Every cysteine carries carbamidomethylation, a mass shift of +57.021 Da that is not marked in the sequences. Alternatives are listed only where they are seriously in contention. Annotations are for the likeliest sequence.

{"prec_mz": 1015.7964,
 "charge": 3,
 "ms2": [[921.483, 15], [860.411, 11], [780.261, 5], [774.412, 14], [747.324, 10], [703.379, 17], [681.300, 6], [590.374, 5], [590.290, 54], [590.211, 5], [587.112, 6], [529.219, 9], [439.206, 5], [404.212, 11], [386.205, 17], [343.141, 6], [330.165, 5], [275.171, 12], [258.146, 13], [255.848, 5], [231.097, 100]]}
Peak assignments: 275.171 (y2 +QK); 404.212 (y3 +E); 590.290 (y4 +W); 703.379 (y5 +L); 774.412 (y6 +A); 921.483 (y7 +F); 231.097 (b2 +TE); 330.165 (b3 +V); 258.146 (y2-NH3); 386.205 (y3-H2O); 343.141 (internal PGMG); 529.219 (internal PGMGW)
Call: TEVPGMGWFAICTDTENNTFALWEQK
Probability: 90%
Alternative assignments: n/a
Mods: only the fixed ones
Error: -0.4 ppm
Explained intensity: 82%
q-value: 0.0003
From protein: Putative glyoxalase/bleomycin resistance domain protein (NVIE_014480, A0A060HGD4)
Residues: 103-128
Species: Nitrososphaera viennensis

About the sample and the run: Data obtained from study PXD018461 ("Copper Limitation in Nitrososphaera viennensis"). The sample was taken from Nitrososphaera viennensis EN76. Digestion: trypsin. The instrument was Q Exactive Plus. Note that fragments of known charge are reported as if singly charged.